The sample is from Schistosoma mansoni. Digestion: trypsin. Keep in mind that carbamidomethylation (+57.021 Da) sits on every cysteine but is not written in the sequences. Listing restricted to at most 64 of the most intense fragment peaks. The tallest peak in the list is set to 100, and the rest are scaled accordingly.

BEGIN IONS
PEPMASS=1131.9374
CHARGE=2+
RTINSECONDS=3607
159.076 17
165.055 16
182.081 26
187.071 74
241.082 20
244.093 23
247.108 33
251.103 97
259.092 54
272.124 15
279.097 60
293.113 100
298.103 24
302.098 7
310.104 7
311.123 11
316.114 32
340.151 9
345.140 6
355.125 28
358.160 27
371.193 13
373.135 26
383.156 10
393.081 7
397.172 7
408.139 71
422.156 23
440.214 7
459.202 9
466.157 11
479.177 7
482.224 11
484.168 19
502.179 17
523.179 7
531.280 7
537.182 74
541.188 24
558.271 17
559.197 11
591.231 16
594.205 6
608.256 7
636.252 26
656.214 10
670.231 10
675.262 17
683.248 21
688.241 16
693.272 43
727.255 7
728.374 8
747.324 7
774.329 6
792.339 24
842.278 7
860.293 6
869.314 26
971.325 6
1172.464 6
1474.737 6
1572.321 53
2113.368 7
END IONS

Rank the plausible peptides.
DYEEVGVDSVDGEGEGEGEEY (prob. 0.99)

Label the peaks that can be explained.
159.076 -> internal GE-CO | 182.081 -> y1 | 187.071 -> internal GE | 241.082 -> internal EE-H2O | 244.093 -> internal GEG | 251.103 -> a2 | 259.092 -> internal EE | 272.124 -> internal GVD | 279.097 -> b2 | 293.113 -> y2-H2O | 298.103 -> internal EGE-H2O | 302.098 -> internal DGE | 311.123 -> y2 | 316.114 -> internal EGE | 340.151 -> internal EEV-H2O | 358.160 -> internal EEV | 371.193 -> internal VGVD | 373.135 -> internal GEGE | 408.139 -> b3 | 422.156 -> y3-H2O | 479.177 -> y4-H2O | 537.182 -> b4 | 608.256 -> a5 | 636.252 -> b5 | 675.262 -> b6-H2O | 683.248 -> y6 | 693.272 -> b6 | 774.329 -> b7-H2O | 792.339 -> b7 | 869.314 -> y8

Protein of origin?
Tubulin alpha chain (sat1, Q26595), residues 431 to 451.

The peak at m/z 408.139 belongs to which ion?
m/z 408.139 is assigned as b3, that is, the first 3 residues (DYE), charge 1+.

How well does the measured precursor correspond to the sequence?
Calculation gives m/z 1131.9377, hence an error of -0.2 ppm.